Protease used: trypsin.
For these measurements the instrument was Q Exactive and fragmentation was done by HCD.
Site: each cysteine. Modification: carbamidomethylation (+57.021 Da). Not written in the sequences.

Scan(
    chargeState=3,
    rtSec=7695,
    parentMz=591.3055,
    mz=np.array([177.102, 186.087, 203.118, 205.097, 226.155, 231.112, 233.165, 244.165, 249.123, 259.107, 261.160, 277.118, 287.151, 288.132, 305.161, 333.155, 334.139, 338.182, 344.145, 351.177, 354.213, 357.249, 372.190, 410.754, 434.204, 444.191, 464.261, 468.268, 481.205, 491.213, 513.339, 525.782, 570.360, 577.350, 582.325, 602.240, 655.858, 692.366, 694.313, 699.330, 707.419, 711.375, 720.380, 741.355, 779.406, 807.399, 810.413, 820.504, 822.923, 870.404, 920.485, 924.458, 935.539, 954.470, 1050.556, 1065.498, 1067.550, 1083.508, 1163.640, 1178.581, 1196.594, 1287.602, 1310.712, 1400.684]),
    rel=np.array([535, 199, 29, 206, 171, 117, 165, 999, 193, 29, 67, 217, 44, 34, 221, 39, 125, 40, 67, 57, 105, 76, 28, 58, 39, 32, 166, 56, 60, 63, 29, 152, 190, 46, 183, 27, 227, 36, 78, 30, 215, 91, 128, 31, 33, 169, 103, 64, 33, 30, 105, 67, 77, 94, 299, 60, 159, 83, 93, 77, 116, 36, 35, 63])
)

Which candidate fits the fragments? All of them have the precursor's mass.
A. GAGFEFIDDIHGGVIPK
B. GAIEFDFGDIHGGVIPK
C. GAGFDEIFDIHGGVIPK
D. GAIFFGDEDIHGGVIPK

Which one? A, GAGFEFIDDIHGGVIPK.

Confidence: secure
Explained peaks:
177.102	int. GF-28
186.087	b3
205.097	int. GF
226.155	y2-18
233.165	int. FI-28
244.165	y2
249.123	int. FE-28
259.107	int. FE-18
261.160	int. FI
277.118	int. FE
305.161	a4
333.155	b4
334.139	int. GFE
344.145	int. IDD
351.177	int. HGGV
354.213	y7(2+)
357.249	y3
410.754	y8(2+)
444.191	b5-18
468.268	y9(2+)
481.205	int. GFEF
491.213	int. FIDD
513.339	y5
525.782	y10(2+)
570.360	y6
582.325	y11(2+)
655.858	y12(2+)
699.330	b14-18(2+)
707.419	y7
711.375	y13-18(2+)
720.380	y13(2+)
820.504	y8
935.539	y9
1050.556	y10
1163.640	y11
1310.712	y12